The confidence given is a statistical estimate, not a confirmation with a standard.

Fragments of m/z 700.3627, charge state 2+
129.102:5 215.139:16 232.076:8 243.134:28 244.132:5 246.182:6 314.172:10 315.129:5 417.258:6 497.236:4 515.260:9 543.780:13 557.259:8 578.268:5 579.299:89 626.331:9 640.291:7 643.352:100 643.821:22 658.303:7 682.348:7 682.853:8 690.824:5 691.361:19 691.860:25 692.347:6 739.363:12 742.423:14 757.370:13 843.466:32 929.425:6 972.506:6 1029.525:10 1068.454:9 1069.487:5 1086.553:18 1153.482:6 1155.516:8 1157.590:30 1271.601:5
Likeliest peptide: LEAGGETVPERNK, 0.99
Modified residues: none; Formula: C58H98N18O22; Calculated mass: 1398.7103 Da; Mass error: +0.4 ppm; Share of listed intensity explained: 84%; Cleavages seen: 9 of 12; Precursor neutral mass: 1398.711 Da
Fragment matches:
643.35  y5
579.30  y11²⁺
843.47  y7
1157.59  y11
243.13  b2
691.86  precursor-H2O²⁺ isotope
643.82  y12²⁺
691.36  precursor-H2O²⁺
1086.55  y10
215.14  a2
742.42  y6
757.37  b8
543.78  y10²⁺
739.36  b8-H2O
314.17  b3
1029.53  y9
626.33  y5-NH3
557.26  b6
658.30  b7
640.29  b7-H2O
417.26  y3
972.51  y8
315.13  int(EAGG)
129.10  y1-H2O
244.13  y2-NH3

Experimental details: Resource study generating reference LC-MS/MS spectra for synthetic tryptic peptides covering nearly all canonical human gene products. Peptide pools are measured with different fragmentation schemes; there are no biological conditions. The sample: run type: standard. Fragmentation technique: HCD. Origin: chemical peptide synthesis.